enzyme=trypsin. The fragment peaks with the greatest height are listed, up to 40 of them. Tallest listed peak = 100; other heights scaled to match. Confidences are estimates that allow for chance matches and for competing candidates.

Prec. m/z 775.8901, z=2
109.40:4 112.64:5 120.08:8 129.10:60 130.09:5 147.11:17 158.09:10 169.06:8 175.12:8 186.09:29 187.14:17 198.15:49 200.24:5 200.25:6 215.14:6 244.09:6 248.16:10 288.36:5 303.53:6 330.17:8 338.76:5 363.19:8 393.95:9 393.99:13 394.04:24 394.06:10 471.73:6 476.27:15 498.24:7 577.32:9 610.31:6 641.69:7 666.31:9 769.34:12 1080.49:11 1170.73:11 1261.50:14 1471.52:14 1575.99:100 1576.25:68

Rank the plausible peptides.
* TLKQNEEMTIDTK 0.99

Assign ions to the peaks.
129.10 is y1-H2O | 130.09 is y1-NH3 | 147.11 is y1 | 187.14 is a2 | 215.14 is b2 | 248.16 is y2 | 363.19 is y3 | 476.27 is y4 | 577.32 is y5 | 1080.49 is y9